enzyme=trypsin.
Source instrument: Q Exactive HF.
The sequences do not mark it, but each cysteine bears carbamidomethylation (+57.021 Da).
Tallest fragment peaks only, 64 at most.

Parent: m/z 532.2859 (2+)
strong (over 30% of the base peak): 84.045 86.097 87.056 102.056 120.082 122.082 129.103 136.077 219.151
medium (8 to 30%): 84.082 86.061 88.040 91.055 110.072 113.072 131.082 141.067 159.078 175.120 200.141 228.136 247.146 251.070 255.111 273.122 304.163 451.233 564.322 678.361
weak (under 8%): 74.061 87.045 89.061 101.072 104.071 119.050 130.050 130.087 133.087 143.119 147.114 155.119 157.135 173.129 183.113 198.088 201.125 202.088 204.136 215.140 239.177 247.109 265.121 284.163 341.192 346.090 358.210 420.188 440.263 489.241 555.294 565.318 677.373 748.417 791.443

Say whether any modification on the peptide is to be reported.
No reportable modification.

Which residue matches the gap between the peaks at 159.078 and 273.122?
Between the peaks lies a gap of 114.044, matching asparagine (N), for which the residue mass is 114.043.

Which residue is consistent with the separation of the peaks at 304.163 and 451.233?
With a residue mass of 147.068, phenylalanine (F) matches the gap of 147.070.

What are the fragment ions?
175.120,y(1)
304.163,y(2)
451.233,y(3)
564.322,y(4)
678.361,y(5)
791.443,y(6)
159.078,b(2)
273.122,b(3)
141.067,b(2)-H2O
255.111,b(3)-H2O
131.082,a(2)
74.061,immonium T
84.045,immonium E-H2O
86.097,immonium L/I
87.056,immonium N
102.056,immonium E
120.082,immonium F

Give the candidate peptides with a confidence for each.
GTNLNIFER
How sure: 0.99

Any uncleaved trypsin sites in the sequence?
No, none.

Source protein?
Secreted protein, putative (IscW_ISCW002824, B7P904, Ixodes scapularis), residues 226 to 234.